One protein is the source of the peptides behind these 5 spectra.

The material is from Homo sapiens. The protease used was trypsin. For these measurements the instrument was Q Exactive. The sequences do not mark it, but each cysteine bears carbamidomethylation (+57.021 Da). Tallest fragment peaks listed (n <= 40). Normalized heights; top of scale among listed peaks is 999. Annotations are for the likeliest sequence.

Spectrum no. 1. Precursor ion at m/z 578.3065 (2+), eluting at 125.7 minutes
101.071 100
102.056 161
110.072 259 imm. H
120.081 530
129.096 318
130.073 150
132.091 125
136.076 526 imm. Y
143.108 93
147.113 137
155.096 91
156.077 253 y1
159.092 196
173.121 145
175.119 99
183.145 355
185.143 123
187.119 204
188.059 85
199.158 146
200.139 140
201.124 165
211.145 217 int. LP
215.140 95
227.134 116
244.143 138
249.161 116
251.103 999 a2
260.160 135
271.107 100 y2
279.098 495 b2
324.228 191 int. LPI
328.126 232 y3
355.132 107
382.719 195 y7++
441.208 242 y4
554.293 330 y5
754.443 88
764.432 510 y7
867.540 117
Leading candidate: DYLPILLGDH
Assignment confidence: 99%

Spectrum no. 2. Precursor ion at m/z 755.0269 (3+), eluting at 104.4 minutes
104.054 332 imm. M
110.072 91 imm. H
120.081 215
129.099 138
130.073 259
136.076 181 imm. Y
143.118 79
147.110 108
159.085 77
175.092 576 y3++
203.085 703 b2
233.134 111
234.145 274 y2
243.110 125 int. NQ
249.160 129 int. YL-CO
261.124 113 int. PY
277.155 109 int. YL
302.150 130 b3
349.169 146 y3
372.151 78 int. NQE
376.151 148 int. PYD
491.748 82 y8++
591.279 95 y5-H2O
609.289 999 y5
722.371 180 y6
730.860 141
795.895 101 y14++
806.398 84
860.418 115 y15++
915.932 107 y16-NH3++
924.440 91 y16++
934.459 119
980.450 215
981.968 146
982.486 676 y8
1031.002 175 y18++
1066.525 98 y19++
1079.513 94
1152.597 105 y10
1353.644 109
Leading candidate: MAVNQEVSDHGLPYLPYDSK
Assignment confidence: 99%

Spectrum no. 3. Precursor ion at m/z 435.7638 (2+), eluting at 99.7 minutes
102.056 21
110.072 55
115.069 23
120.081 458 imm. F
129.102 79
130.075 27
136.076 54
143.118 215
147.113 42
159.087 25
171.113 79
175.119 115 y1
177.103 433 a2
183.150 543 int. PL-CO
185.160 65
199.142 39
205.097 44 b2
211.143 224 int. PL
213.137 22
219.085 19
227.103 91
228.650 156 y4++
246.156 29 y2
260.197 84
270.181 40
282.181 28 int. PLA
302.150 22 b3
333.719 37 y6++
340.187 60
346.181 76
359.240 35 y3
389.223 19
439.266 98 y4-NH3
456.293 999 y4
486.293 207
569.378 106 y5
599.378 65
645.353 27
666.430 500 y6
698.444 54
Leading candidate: GFPLPLAR
Assignment confidence: 99%

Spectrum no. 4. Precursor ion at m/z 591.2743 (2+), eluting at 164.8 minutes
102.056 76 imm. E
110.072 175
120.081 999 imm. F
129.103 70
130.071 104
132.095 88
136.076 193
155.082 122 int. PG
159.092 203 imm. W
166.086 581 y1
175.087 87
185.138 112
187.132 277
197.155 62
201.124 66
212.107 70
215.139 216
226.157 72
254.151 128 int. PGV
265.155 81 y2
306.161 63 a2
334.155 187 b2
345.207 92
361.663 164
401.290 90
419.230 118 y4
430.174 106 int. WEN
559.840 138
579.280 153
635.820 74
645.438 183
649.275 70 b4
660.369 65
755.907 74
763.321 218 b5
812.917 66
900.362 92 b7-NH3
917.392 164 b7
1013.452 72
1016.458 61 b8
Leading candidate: FWWENPGVF
Assignment confidence: 98%

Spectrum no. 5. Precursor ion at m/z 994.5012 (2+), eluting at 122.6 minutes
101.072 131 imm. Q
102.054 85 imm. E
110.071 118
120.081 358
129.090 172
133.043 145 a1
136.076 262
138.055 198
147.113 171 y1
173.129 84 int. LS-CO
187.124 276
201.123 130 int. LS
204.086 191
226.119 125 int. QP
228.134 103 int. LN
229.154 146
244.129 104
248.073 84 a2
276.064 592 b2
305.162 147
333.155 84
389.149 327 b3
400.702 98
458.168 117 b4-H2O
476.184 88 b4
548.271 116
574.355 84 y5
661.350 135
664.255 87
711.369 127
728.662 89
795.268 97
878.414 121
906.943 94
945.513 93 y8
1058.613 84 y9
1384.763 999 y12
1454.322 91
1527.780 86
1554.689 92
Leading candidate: CDLSQPQTLEELNTVLK
Assignment confidence: 99%

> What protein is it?
Lactoperoxidase (LPO, P22079).

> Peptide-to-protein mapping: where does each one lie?
GFPLPLAR (186-193), MAVNQEVSDHGLPYLPYDSK (330-349), DYLPILLGDH (428-437), CDLSQPQTLEELNTVLK (573-589), FWWENPGVF (645-653).

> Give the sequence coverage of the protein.
64 of the 712 residues, or 9%.